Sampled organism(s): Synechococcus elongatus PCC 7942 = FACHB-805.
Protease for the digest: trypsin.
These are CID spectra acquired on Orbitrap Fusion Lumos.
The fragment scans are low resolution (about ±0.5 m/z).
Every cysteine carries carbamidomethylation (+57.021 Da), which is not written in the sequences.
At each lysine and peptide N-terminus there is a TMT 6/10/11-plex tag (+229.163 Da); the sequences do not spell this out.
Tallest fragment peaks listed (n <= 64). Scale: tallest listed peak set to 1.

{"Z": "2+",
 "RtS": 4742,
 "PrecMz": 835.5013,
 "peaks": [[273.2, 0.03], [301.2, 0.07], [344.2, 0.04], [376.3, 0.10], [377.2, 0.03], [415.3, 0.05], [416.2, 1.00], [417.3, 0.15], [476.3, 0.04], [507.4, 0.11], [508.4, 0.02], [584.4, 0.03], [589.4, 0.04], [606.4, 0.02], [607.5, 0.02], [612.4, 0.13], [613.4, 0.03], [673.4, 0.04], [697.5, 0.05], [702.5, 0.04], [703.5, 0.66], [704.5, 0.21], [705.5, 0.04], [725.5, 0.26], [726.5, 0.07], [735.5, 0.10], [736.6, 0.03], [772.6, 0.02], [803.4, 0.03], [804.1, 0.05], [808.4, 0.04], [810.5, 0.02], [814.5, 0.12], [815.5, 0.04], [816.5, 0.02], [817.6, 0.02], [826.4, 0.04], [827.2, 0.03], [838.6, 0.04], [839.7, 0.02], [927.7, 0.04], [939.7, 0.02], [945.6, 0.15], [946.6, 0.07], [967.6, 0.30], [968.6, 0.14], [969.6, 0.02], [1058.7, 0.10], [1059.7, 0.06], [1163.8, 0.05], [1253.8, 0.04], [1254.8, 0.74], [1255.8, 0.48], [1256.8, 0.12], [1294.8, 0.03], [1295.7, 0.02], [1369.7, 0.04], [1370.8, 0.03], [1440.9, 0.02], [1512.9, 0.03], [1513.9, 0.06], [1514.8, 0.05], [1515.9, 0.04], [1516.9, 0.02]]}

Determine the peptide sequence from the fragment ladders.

The precursor m/z of 835.5013 at charge 2+ translates to a neutral mass of 1668.988 Da.

y series, C-terminal end first, starting from the mass of water plus a proton (19.018):
y1 376.3: +357.3 = K(+229.16)
y2 507.4: +131.1 = M
y3 606.4: +99.0 = V
y4 703.5: +97.1 = P
y6 945.6: +242.1 = a gap that may be E + L/I, or N + Q (this step gives no order)
y7 1058.7: +113.1 = L/I
y9 1254.8: +196.1 = a gap that may be P + V (this step gives no order)
y10 1369.7: +114.9 = D
Remaining mass between the last y ion and MH+: 300.3 = A with the terminal +229.16

b series, N-terminal end first, starting from the mass of a proton (1.007):
b1 301.2: +300.2 = A with the terminal +229.16
b2 416.2: +115.0 = D
b4 612.4: +196.2 = a gap that may be P + V (this step gives no order)
b5 725.5: +113.1 = L/I
b6 838.6: +113.1 = L/I
b7 967.6: +129.0 = E
b9 1163.8: +196.2 = a gap that may be P + V (this step gives no order)
b10 1294.8: +131.0 = M
Step from the last b ion to MH+ less water: 357.2 = K(+229.16)

Result: AD[gap 196.2]LLEPVMK, incomplete where a mass is shown. L stands for leucine or isoleucine, which have the same mass.

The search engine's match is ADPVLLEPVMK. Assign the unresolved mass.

Gap 196.2 -> PV (196.121)
Peptide mass: 1668.989 Da (calculated).

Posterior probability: 99%
Annotated peaks:
y1: 376.3
y2: 507.4
y3: 606.4
y4: 703.5
y6: 945.6
y7: 1058.7
y9: 1254.8
y10: 1369.7
b1: 301.2
b2: 416.2
b4: 612.4
b5: 725.5
b6: 838.6
b7: 967.6
b9: 1163.8
b10: 1294.8
y3-NH3: 589.4
y5-H2O: 814.5
y6-H2O: 927.7
a1: 273.2
a4: 584.4
a5: 697.5
a6: 810.5
y1 13C: 377.2
b2 13C: 417.3
y2 13C: 508.4
b4 13C: 613.4
y4 13C: 704.5
b5 13C: 726.5
b6 13C: 839.7
y6 13C: 946.6
b7 13C: 968.6
y7 13C: 1059.7
y9 13C: 1255.8
b10 13C: 1295.7
y10 13C: 1370.8